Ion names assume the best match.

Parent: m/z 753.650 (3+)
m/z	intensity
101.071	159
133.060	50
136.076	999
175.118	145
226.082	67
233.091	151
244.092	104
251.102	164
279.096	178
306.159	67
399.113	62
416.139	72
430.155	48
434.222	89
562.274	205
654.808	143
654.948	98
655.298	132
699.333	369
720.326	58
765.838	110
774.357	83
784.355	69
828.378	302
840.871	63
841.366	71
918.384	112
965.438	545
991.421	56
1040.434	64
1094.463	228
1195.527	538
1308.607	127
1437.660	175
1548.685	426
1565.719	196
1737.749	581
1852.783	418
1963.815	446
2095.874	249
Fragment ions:
* 175.118 = y1 +R
* 306.159 = y2 +M
* 434.222 = y3 +Q
* 562.274 = y4 +Q
* 699.333 = y5 +H
* 828.378 = y6 +E
* 965.438 = y7 +H
* 1094.463 = y8 +E
* 1195.527 = y9 +T
* 1308.607 = y10 +L
* 654.808 = y10++
* 1437.660 = y11 +E
* 1565.719 = y12 +Q
* 840.871 = y13++ +D
* 1737.749 = y14 +G
* 1852.783 = y15 +D
* 2095.874 = y17 +DQ
* 279.096 = b2 +YD
* 1548.685 = y12-NH3
* 774.357 = y12-H2O++
* 918.384 = y15-NH3++
* 1963.815 = y16-NH3
* 251.102 = a2
* 244.092 = internal-DQ
* 416.139 = internal-DQDG
* 430.155 = internal-GDQE
* 101.071 = Imm-Q
* 136.076 = Imm-Y
* 841.366 = y13++ 13C
Likeliest peptide: YDQDGDQELTEHEHQQMR (99%)
Modifications: none
Formula: C91H135N29O37S
Monoisotopic mass: 2257.9294 Da
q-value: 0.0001
Order not shown by the fragments: none

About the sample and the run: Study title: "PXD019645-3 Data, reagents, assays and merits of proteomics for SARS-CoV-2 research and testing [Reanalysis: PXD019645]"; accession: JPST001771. Conditions of this sample: material: cells. Protein cleavage by trypsin. Instrument of acquisition: Orbitrap Fusion Lumos.